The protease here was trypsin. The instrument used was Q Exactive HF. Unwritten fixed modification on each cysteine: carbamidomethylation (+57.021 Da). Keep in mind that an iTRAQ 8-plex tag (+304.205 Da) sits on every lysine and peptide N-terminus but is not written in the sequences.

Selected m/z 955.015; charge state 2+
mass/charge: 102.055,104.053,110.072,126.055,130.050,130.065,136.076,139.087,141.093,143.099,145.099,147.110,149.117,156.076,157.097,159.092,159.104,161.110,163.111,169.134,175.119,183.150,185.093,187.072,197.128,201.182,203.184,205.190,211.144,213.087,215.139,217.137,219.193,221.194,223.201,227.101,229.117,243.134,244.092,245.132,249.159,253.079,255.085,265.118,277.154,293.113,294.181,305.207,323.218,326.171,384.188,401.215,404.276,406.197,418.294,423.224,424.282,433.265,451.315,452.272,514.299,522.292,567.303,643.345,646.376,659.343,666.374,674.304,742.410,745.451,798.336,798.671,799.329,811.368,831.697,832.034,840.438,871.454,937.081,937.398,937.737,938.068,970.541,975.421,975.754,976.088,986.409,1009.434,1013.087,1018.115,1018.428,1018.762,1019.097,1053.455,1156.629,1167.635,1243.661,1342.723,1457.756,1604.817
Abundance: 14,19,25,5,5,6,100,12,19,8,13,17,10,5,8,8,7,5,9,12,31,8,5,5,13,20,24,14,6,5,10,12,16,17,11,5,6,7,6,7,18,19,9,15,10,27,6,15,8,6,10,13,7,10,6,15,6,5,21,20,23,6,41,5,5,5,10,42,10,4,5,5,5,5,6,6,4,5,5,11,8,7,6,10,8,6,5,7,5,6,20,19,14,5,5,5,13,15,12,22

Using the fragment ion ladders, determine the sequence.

The precursor ion at m/z 955.015 carries charge 2+, so its neutral mass is 1908.015 Da.

y ions: C-terminus first, starting mass water plus a proton (19.018):
y1 175.119: +156.101 = R
y3 401.215: +226.096 = perhaps E + P (order unknown)
y4 514.299: +113.084 = L/I
y5 643.345: +129.046 = E
y6 742.410: +99.065 = V
y7 871.454: +129.044 = E
y? 1156.629: +285.175 = an unread stretch
y? 1243.661: +87.032 = S
y? 1342.723: +99.062 = V
y? 1457.756: +115.033 = D
The gap from the last y ion to the whole peptide (MH+) is 451.27, which corresponds to F with the terminal +304.21

b ladder, starting at 1.007 for a proton, read from the N-terminus:
b2 567.303: +566.296 = perhaps D + F, or M + M, after taking off the terminal +304.21 (order unknown)
b3 666.374: +99.071 = V
b5 840.438: +174.064 = maybe S + S
b? 1167.635: +327.197 = an unread stretch

Joining the ladders at b 840.438 and y 1156.629: 87.04 = S
Joining the ladders at b 840.438 and y 871.454: 198.14 = maybe V + V

So far the sequence reads FDVSS<gap 198.14>EVEL<gap 226.096>R, with masses in place of the unread parts. Each L may be isoleucine.

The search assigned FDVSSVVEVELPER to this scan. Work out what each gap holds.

198.14 = VV (calculated 198.137)
226.096 = PE (calculated 226.095)
Calculated mass 1908.015 Da; observed 1908.015 Da.

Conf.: very high
Fragment matches: 175.119 -> y(1), 401.215 -> y(3), 514.299 -> y(4), 643.345 -> y(5), 742.410 -> y(6), 871.454 -> y(7), 1156.629 -> y(10), 1243.661 -> y(11), 1342.723 -> y(12), 1457.756 -> y(13), 567.303 -> b(2), 666.374 -> b(3), 840.438 -> b(5), 1167.635 -> b(8), 384.188 -> y(3)-NH3, 424.282 -> a(1), 102.055 -> imm(E)